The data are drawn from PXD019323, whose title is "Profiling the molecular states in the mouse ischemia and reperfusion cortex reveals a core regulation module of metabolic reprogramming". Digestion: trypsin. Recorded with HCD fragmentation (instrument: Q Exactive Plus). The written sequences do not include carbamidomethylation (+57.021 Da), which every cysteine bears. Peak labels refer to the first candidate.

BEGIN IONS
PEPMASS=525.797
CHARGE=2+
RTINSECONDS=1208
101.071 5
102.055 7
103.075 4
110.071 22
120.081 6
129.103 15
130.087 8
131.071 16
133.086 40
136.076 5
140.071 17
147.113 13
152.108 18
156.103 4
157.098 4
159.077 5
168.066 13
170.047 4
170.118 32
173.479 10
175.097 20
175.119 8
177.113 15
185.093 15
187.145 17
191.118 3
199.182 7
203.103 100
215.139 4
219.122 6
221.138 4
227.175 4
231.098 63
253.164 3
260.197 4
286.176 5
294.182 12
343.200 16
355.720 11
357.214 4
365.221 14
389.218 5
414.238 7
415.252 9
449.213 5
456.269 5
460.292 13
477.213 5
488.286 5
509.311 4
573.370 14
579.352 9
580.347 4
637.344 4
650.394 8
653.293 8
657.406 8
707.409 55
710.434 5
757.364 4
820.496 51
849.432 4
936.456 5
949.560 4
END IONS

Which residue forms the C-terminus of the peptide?
Lysine, K.

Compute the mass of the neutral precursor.
With 1.00728 as the proton mass, (m/z − 1.00728) × 2 = 1049.579 Da.

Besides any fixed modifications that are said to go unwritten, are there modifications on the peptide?
Yes, list hydroxyisobutyrylation on K6.

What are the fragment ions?
203.103 [a2+]; 231.098 [b2+]; 707.409 [y6+]; 820.496 [y7+]; 343.200 [int(GAK[hydroxyisobutyryl])]; 129.103 [y1-H2O+]; 365.221 [y3+]; 147.113 [y1+]; 294.182 [y2+]; 579.352 [y4+]; 650.394 [y5+]; 130.087 [y1-NH3+]; 414.238 [int(GAK[hydroxyisobutyryl]A)]; 102.055 [imm E]; 120.081 [imm F]; 286.176 [int(AK[hydroxyisobutyryl])]; 357.214 [int(AK[hydroxyisobutyryl]A)]

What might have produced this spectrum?
TELGAK[hydroxyisobutyryl]AFK
Posterior probability: 0.90

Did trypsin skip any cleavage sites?
No missed sites.